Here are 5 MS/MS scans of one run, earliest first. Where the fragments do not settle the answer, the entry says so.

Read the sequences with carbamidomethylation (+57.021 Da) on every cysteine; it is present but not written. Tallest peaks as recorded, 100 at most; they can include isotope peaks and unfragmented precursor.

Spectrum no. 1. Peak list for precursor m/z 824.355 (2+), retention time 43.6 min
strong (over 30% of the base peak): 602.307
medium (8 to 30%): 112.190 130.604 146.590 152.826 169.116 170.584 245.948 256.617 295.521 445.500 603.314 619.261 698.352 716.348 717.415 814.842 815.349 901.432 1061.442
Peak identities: y5 (602.307), y6 (716.348), y8 (901.432), y9 (1061.442), precursor-H2O++ (814.842), y5 iso1 (603.314), precursor-H2O++ iso1 (815.349)
Candidate peptides:
1. QDVNECGQNPGLCR as its M+1 isotope, probability 90%
Modified residues: only the fixed ones; Explained intensity: 53%; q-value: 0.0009

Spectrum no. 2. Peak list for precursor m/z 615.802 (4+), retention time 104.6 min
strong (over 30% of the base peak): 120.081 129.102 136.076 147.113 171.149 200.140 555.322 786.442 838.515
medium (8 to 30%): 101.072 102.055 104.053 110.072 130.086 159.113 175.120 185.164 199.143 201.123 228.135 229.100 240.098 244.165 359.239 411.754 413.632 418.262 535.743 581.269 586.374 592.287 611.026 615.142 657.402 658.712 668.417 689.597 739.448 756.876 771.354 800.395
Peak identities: y1 (175.120), y3 (359.239), y5 (586.374), y6 (657.402), y7 (786.442), b9++ (535.743), b10++ (592.287), b13++ (771.354), y10-NH3++ (581.269), Imm-E (102.055), Imm-M (104.053), Imm-H (110.072)
Candidate peptides:
1. M[+15.9949]STHARPICLPCTMEANLALR as its M+2 isotope, probability 75%
2. MSTHARP[+15.9949]ICLPCTMEANLALR as its M+2 isotope, probability 10%

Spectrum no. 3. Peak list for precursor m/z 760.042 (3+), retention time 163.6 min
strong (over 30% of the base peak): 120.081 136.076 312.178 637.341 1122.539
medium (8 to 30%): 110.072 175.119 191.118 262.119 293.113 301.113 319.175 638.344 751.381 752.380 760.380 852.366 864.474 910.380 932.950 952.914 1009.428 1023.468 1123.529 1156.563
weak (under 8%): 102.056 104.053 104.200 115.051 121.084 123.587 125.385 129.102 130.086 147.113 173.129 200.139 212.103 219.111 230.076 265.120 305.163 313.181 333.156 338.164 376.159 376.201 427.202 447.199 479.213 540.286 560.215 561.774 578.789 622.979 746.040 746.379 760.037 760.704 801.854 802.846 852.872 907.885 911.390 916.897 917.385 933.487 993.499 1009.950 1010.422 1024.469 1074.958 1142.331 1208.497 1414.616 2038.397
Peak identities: y1 (175.119), y2 (312.178), y3 (427.202), y4 (540.286), y5 (637.341), y5++ (319.175), y6 (751.381), y6++ (376.201), y7 (864.474), y8 (993.499), y9 (1156.563), y9++ (578.789), y15++ (932.950), b2 (230.076), b3 (301.113), b8 (910.380), b9 (1023.468), b10 (1122.539), b10++ (561.774), b12 (1414.616), precursor+++ (760.037), internal NP (212.103), internal YE-CO (265.120), internal YE (293.113), Imm-E (102.056), Imm-H (110.072), Imm-Y (136.076), y2 iso1 (313.181), y5 iso1 (638.344), y6 iso1 (752.380), b8 iso1 (911.390), b9 iso1 (1024.469)
Candidate peptides:
1. [+43.0058]-EGAIHTEELVYELNPLDHR, probability 85%
Modified residues: carbamylation on the N-terminus; Explained intensity: 57%; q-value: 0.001

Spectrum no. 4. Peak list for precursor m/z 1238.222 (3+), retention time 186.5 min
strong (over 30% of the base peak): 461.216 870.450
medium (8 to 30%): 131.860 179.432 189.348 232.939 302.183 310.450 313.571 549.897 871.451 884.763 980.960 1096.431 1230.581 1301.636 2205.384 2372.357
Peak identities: y4 (461.216), y8 (870.450), y11 (1230.581), y12 (1301.636), y8 iso1 (871.451)
Candidate peptides:
1. NLNHFETYEACMLACMSGPLAACSLPALQGPCK as its M+1 isotope, probability 45%
2. N[+0.9840]LNHFETYEACMLACMSGPLAACSLPALQGPCK, probability 5%
3. NLN[+0.9840]HFETYEACMLACMSGPLAACSLPALQGPCK, probability 5%

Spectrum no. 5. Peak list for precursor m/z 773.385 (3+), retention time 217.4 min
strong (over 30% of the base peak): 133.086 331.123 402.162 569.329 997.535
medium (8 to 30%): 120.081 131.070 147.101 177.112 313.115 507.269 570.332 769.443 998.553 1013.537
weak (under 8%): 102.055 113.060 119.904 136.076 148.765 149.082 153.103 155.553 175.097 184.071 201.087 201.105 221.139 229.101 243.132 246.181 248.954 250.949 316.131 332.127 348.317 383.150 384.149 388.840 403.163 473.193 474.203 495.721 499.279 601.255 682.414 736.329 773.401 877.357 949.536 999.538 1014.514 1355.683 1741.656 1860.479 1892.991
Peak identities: y2 (246.181), y5 (569.329), y6 (682.414), y7 (769.443), y9 (997.535), y9++ (499.279), b3 (331.123), b4 (402.162), b5 (473.193), b7 (601.255), b2-H2O (184.071), b3-H2O (313.115), b4-H2O (384.149), b9-H2O (877.357), internal EA (201.087), internal PM-CO (201.105), internal PM (229.101), internal LE (243.132), internal PMS (316.131), Imm-E (102.055), Imm-F (120.081), b3 iso1 (332.127), b4 iso1 (403.163), y5 iso1 (570.332)
Candidate peptides:
1. [+43.0058]-GTEAAGAM[+15.9949]FLEAIPMSIPPEVK, probability 30%
2. [+43.0058]-GTEAAGAMFLEAIPM[+15.9949]SIPPEVK, probability 10%

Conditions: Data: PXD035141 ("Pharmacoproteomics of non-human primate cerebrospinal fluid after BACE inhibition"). Organism: Macaca mulatta. Conditions of this sample: material: cerebrospinal fluid. Digestion enzyme: trypsin. Fragmentation: HCD; instrument: Q Exactive.